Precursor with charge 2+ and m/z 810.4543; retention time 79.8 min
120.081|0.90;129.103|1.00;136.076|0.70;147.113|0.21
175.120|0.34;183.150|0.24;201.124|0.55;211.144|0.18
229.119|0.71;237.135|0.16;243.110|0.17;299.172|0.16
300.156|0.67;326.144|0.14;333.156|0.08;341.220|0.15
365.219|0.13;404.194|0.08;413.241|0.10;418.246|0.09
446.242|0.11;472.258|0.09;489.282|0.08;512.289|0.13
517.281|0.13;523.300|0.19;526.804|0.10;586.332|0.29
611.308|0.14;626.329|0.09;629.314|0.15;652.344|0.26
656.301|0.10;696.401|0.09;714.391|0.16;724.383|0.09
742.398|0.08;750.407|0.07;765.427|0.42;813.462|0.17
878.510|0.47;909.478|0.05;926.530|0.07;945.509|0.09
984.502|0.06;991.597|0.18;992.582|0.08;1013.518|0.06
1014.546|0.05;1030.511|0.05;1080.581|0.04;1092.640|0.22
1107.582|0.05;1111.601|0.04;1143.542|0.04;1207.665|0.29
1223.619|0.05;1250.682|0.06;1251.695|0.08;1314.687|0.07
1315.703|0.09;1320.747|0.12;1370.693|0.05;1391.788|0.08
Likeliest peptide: DLALDTLIIEYRGK
ID confidence: 0.99
Modified residues: none
Calculated mass: 1618.8930 Da
Mass error: +0.6 ppm
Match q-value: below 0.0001
Protein: Histone-lysine N-methyltransferase SETD5 (Setd5, Q5XJV7)
Position in protein: 291-304
Measured neutral mass: 1618.894 Da
Identified fragments: 129.103 y1-H2O, 229.119 b2, 136.076 Y immonium, 300.156 b3, 201.124 a2, 878.510 y7, 765.427 y6, 1207.665 y10, 652.344 y5, 1092.640 y9, 147.113 y1, 523.300 y4, 991.597 y8, 629.314 b6, 611.308 b6-H2O, 1320.747 y11, 413.241 b4, 696.401 y12 2+, 724.383 b7-H2O, 742.398 b7, 1391.788 y12

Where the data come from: The sample comes from Mus musculus. Conditions of this sample: material: nuclear extract; extract: GFP-trap immunoprecipitate. Protease: trypsin. Mass spectrometer: Q Exactive HF-X. Fragmentation method: HCD.